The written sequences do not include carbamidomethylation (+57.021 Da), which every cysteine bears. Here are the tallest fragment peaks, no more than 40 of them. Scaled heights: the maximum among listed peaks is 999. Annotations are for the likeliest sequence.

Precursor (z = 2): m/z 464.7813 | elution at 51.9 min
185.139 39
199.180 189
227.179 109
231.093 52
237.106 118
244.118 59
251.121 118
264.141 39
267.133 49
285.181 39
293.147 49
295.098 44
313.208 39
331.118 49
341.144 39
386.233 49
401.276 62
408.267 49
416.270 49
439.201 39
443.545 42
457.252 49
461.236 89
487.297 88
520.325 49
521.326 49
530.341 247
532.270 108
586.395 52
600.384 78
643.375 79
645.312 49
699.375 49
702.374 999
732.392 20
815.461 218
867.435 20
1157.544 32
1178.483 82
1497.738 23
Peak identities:
- y4, 461.236
- y5 +A, 532.270
- y7 +GL, 702.374
- y8 +L, 815.461
- b2 +LL, 227.179
- a2, 199.180
What it could be:
* LLGLANEAK	probable, 95%
Formula: C41H73N11O13 | Mass error: +9.8 ppm | Matched intensity: 46% | Bonds covered: 4 of 8 | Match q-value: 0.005 | Stretches of unproven order: G3-L4, N6-K9

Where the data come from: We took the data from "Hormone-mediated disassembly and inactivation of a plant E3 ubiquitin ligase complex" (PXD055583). Sample organism: Arabidopsis thaliana. The proteins were cleaved with trypsin. The peptides were measured on TripleTOF 5600.